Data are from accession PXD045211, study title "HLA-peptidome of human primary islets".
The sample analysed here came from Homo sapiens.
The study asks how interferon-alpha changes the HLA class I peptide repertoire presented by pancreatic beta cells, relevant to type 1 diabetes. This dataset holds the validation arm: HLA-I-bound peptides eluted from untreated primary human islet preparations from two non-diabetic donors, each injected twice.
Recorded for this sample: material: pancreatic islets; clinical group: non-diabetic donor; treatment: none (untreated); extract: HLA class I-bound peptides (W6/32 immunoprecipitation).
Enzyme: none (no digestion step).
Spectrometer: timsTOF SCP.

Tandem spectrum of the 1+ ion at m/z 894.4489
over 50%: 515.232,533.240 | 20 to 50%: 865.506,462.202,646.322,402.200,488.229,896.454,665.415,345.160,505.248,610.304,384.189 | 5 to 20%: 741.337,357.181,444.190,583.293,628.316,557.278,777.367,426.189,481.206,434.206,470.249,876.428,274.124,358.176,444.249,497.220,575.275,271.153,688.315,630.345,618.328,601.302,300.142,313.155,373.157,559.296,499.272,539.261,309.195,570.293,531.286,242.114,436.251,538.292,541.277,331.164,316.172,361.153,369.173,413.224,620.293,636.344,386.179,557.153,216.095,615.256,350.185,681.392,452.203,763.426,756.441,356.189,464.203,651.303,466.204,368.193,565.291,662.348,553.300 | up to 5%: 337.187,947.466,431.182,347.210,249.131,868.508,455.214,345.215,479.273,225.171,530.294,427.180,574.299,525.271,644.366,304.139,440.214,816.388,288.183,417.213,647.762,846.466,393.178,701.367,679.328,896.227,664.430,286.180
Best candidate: AMASTAIMV [0.99]
PTMs: none
Elemental formula: C37H67N9O12S2
Explained intensity: 35%
Protein: Protein orai-3 (ORAI3, Q9BRQ5)
Precursor neutral mass: 893.442 Da
Order not shown by the fragments: A1-A3
Interpreted peaks:
249.13 y2
274.12 b3
361.15 b4
462.20 b5
533.24 b6
646.32 b7
777.37 b8
444.19 b5-H2O
515.23 b6-H2O
628.32 b7-H2O
434.21 a5
505.25 a6
618.33 a7
876.43 precursor-H2O
286.18 internal TAI
316.17 internal AIM
331.16 internal ASTA
417.21 internal TAIM